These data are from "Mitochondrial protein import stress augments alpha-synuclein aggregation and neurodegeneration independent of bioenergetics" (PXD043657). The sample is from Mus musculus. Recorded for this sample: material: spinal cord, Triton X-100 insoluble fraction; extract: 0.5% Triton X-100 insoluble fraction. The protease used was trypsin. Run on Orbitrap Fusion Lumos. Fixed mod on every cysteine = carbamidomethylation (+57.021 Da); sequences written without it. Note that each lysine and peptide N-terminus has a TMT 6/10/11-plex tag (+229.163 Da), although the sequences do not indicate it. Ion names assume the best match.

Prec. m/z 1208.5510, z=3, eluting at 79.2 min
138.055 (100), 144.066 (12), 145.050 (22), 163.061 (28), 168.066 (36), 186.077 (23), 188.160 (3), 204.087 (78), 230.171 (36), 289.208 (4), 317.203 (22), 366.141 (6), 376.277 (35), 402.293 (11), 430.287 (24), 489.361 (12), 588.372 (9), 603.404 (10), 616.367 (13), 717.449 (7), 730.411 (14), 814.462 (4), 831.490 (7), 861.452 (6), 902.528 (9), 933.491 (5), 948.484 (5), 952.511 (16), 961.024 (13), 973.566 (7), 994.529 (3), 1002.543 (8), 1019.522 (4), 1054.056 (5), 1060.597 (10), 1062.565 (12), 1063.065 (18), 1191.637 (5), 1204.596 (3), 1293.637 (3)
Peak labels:
m/z 376.277: y1 +K
m/z 489.361: y2 +I
m/z 603.404: y3 +N
m/z 717.449: y4 +N
m/z 831.490: y5 +N
m/z 902.528: y6 +A
m/z 973.566: y7 +A
m/z 1060.597: y8 +S
m/z 1191.637: y9 +M
m/z 317.203: b1 +S
m/z 430.287: b2 +L
m/z 616.367: b3 +W
m/z 730.411: b4 +N
m/z 861.452: b5 +M
m/z 948.484: b6 +S
m/z 1019.522: b7 +A
m/z 1204.596: b9 +AN
m/z 814.462: y5-NH3
m/z 289.208: a1
m/z 402.293: a2
m/z 588.372: a3
m/z 138.055: HexNAc fragment
m/z 144.066: HexNAc fragment
m/z 168.066: HexNAc-2H2O
m/z 186.077: HexNAc-H2O
m/z 204.087: HexNAc
m/z 366.141: HexHexNAc
m/z 961.024: Y0++
m/z 1062.565: Y1++
m/z 230.171: cleaved tag
m/z 1063.065: Y1++ M+1
Rank 1: SLWN[+1702.5813]MSAANNNIK (confidence 90%)
Modifications: an N-glycan of composition HexNAc2Hex8 on N4 | Chemical formula: C142[13C]8H245N23[15N]2O74S | Explained intensity: 86% | Measured neutral mass: 3622.631 Da